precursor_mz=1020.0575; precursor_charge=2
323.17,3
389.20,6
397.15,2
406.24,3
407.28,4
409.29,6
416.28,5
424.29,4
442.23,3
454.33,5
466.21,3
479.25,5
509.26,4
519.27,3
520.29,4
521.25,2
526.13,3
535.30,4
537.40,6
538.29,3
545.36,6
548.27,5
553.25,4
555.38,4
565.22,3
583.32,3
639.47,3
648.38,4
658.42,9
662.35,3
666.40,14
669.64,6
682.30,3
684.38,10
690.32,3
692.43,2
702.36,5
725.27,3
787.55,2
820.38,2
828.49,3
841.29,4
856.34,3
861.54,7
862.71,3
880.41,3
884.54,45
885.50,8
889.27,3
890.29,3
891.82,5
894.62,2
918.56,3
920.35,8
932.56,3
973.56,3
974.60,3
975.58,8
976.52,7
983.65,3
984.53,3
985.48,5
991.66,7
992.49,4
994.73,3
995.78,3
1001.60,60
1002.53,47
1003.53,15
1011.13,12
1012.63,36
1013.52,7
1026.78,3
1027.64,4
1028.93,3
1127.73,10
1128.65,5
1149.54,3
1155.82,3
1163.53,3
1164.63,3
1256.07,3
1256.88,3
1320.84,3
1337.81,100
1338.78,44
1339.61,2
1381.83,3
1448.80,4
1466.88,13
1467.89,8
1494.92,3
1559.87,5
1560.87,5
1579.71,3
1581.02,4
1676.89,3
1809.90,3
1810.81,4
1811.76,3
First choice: SLGTTLEPLDKPEIEQLR
Conf.: very strong, 99%
Formula: C89H151N23O31
Monoisotopic mass: 2038.0946 Da
Share of listed intensity explained: 46%
Cleavages seen: 9 of 17
Protein: Lipid II isoglutaminyl synthase (glutamine-hydrolyzing) subunit GatD (gatD, U1F850)
Protein positions: 213-230
Organism: Cutibacterium granulosum
Observed mass: 2038.100 Da
Order not fixed by the main ion series: S1-L6, P8-L9, Q16-R18
Peak labels: 416.28 = y3, 658.42 = y5, 787.55 = y6, 884.54 = y7, 1012.63 = y8, 1127.73 = y9, 1337.81 = y11, 1466.88 = y12, 702.36 = b7, 1027.64 = b10, 1155.82 = b11, 1381.83 = b13, 1494.92 = b14, 1320.84 = y11-NH3, 1448.80 = y12-H2O, 442.23 = b5-H2O, 555.38 = b6-H2O, 684.38 = b7-H2O, 894.62 = b9-H2O, 1011.13 = parent-H2O(2+), 885.50 = y7 iso1, 1013.52 = y8 iso1, 1128.65 = y9 iso1, 1338.78 = y11 iso1, 1467.89 = y12 iso1

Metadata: organism=Cutibacterium granulosum DSM 20700. Digestion was done with trypsin. Instrument: Orbitrap Fusion Lumos; fragmentation: CID. The fragment scans are low resolution (about ±0.5 m/z).